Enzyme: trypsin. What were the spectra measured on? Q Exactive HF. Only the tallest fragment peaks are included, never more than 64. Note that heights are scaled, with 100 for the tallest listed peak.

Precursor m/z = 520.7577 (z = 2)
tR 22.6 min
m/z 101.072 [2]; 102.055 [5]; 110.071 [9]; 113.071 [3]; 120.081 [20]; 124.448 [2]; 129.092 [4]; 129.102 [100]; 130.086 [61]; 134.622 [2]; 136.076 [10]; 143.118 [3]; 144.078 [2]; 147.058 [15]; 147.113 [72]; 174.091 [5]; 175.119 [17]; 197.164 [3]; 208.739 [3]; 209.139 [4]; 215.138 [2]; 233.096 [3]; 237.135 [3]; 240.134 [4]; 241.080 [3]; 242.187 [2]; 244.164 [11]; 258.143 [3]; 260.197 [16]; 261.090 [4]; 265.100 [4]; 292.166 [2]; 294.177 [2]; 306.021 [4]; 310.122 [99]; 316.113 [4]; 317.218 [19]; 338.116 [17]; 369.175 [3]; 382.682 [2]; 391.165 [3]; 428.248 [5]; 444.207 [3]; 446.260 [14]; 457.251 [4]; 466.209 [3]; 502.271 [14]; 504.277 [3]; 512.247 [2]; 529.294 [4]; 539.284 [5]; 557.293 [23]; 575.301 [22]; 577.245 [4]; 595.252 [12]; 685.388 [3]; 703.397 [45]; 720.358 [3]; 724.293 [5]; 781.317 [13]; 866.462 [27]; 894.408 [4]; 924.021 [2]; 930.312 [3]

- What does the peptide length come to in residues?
  The peptide has 9 residues.

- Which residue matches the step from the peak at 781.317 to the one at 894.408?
  The interval measures 113.091 and matches leucine or isoleucine (L/I), residue mass 113.084.

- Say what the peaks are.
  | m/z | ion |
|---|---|
| 147.11 | y_1+ |
| 260.20 | y_2+ |
| 317.22 | y_3+ |
| 446.26 | y_4+ |
| 595.25 | b_5+ |
| 724.29 | b_6+ |
| 781.32 | b_7+ |
| 894.41 | b_8+ |
| 129.10 | y_1-H2O+ |
| 130.09 | y_1-NH3+ |
| 242.19 | y_2-H2O+ |
| 428.25 | y_4-H2O+ |
| 258.14 | y_5-H2O++ |
| 577.25 | b_5-H2O+ |
| 512.25 | precursor-NH3++ |
| 102.06 | Imm-E |
| 136.08 | Imm-Y |

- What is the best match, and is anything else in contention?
  C[Carbamidomethyl]YLASEGLK [high]

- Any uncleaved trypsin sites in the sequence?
  Count: 0.